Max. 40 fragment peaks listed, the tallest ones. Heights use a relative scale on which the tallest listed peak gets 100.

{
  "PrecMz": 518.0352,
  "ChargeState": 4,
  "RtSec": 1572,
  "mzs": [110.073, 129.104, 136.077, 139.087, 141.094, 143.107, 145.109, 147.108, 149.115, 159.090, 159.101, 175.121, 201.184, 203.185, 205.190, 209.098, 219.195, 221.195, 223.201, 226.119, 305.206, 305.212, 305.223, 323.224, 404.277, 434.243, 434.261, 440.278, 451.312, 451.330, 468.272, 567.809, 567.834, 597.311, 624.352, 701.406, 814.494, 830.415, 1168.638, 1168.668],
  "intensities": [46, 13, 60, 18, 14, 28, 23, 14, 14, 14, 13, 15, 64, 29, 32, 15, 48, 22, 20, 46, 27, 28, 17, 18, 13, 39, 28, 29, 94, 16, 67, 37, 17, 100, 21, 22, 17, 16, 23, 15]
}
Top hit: [+304.2054]-YEPQLPDRWEK[+304.2054] (very strong, 99%)
Formula: C81[13C]14H145N23[15N]2O26 | Calculated monoisotopic mass: 2068.1203 Da | Precursor mass error: -4.2 ppm | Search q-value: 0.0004 | Protein match: Laminin subunit beta 1 (LAMB1, A0ABI7X5Y1) | Location: 616-626 | Measured neutral mass: 2068.112 Da
Assigned peaks: y1 = 451.312 | y6++ = 567.809 | y7++ = 624.352 | b1 = 468.272 | b2 = 597.311 | a1 = 440.278 | immonium Y = 136.077 | immonium W = 159.090 | whole tag = 305.212

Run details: The sample was obtained from Felis catus. Proteolysis: trypsin. Acquired on TripleTOF 5600.